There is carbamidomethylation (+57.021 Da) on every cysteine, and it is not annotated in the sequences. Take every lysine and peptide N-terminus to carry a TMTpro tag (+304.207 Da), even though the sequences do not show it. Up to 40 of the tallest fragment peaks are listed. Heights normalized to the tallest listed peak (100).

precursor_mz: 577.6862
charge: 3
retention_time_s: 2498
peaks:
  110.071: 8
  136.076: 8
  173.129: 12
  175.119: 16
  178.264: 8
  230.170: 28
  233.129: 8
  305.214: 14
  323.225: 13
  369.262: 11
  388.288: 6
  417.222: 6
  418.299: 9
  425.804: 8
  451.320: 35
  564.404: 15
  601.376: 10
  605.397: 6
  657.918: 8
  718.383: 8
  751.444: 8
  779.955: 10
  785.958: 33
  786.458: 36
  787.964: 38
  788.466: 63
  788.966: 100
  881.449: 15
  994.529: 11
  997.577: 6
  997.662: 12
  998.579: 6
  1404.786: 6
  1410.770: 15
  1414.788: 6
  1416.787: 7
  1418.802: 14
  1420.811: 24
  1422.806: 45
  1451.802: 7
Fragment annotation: {"y1 +R": 175.119, "y4 +AGN": 417.222, "y7 +STL": 718.383, "y8 +Y": 881.449, "y9 +I": 994.529, "b1^2 +K": 369.262, "b2^2 +I": 425.804, "b5^2 +YST": 601.376, "b6^2 +L": 657.918, "imm. Y": 136.076, "cleaved tag": 305.214}
Top candidate: KIYSTLAGNR
Probability: 90%
Modified residues: only the fixed ones; Precursor mass error: +1.8 ppm; Matched intensity: 17%; Bonds covered: 6 of 9; Source protein: Electrogenic aspartate/glutamate antiporter SLC25A13, mitochondrial (Slc25a13, Q9QXX4); Protein positions: 235-244; Taxon: Mus musculus; Order taken from the database: S4-T5, A7-N9

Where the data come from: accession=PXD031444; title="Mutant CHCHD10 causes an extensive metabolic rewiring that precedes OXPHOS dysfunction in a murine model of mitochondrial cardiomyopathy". Species of origin: Mus musculus. Recorded for this sample: material: heart. Enzyme used for proteolysis: trypsin. The mass spectrometer used was Orbitrap Fusion Lumos, with HCD as the fragmentation method.